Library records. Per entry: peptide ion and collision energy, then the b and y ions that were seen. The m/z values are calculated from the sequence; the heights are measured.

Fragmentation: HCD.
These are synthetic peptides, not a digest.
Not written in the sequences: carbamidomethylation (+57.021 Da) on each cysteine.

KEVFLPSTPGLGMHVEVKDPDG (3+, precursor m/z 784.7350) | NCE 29
191.066 4 y2+
258.145 19 b2+
288.119 100 y3+
357.213 27 b3+
403.146 23 y4+
504.282 18 b4+
531.241 21 y5+
592.274 6 y11++
617.366 64 b5+
630.309 11 y6+
648.816 6 y12++
677.327 4 y13++
725.853 31 y14++
747.892 10 b14++
759.352 15 y7+
776.377 26 y15++
797.427 4 b15++
819.893 5 y16++
858.420 12 y8+
861.948 6 b16++
868.420 64 y17++
902.498 7 b8+
924.962 7 y18++
998.496 6 y19++
1126.520 4 y10+
1183.541 6 y11+

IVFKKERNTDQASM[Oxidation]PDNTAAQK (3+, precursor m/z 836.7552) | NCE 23
147.113 6 y1+
213.160 16 b2+
275.171 13 y2+
346.208 13 y3+
360.228 5 b3+
417.246 5 y4+
422.712 5 y8++
496.229 10 y9++
518.293 6 y5+
558.830 6 b9++
616.343 53 b10++
632.336 15 y6+
639.293 5 y12++
680.373 25 b11++
715.891 42 b12++
759.407 31 b13++
832.925 100 b14++
844.416 94 y8+
882.402 6 y16++
938.965 22 b16++
946.924 21 y17++
991.451 12 y9+
995.986 6 b17++
1010.971 33 y18++
1046.510 6 b18++
1075.019 10 y19++
1078.483 22 y10+
1082.029 19 b19++
1117.547 22 b20++
1148.553 23 y20++
1149.521 16 y11+
1181.576 17 b21++
1277.579 15 y12+

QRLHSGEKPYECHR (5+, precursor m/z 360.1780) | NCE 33
175.119 100 y1+
236.608 20 y3++
285.167 42 b2+
287.794 22 y6+++
312.178 47 y2+
382.661 41 y5++
398.251 16 b3+
404.707 16 b7++
431.187 32 y6++
472.209 81 y3+
535.310 22 b4+
601.251 97 y4+
764.314 96 y5+
861.367 49 y6+

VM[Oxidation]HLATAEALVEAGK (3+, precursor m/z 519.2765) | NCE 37
147.113 67 y1+
204.134 55 y2+
275.171 99 y3+
384.170 36 b3+
404.214 71 y4+
435.213 7 b8++
497.254 28 b4+
503.282 100 y5+
568.291 39 b5+
616.366 49 y6+
669.339 20 b6+
687.404 36 y7+
740.376 17 b7+
816.446 22 y8+
869.419 28 b8+
887.483 10 y9+
940.456 25 b9+

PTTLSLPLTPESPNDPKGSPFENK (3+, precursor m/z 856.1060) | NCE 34
147.113 15 y1+
199.108 25 b2+
261.156 24 y2+
300.155 27 b3+
390.198 7 y3+
413.239 10 b4+
500.271 13 b5+
502.264 8 y9++
537.267 3 y4+
613.356 7 b6+
634.320 35 y5+
665.325 9 y12++
708.841 10 y13++
721.352 6 y6+
773.363 2 y14++
778.373 25 y7+
821.889 22 y15++
872.413 12 y16++
906.468 6 y8+
977.481 9 y18++
1003.521 100 y9+
1118.548 4 y10+
1329.643 20 y12+
1416.675 9 y13+
1642.771 16 y15+

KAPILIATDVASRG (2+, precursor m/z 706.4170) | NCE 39
200.139 7 b2+
232.140 4 y2+
297.192 2 b3+
319.172 6 y3+
390.210 12 y4+
489.278 81 y5+
523.360 3 b5+
604.305 14 y6+
705.353 34 y7+
776.390 100 y8+
889.474 81 y9+
1002.558 92 y10+
1115.642 19 y11+
1212.695 37 y12+
1283.732 10 y13+

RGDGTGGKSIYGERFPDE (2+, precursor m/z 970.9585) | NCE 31
214.130 4 b2+
329.157 87 b3+
360.140 15 y3+
487.226 2 b5+
507.209 6 y4+
544.247 2 b6+
601.269 2 b7+
639.807 2 b13++
663.310 12 y5+
717.858 23 b14++
729.364 5 b8+
791.392 12 b15++
816.396 2 b9+
897.432 100 b17++
929.480 6 b10+
1012.437 2 y8+
1092.543 2 b11+
1149.565 2 b12+
1212.553 5 y10+
1278.607 7 b13+
1612.760 13 y15+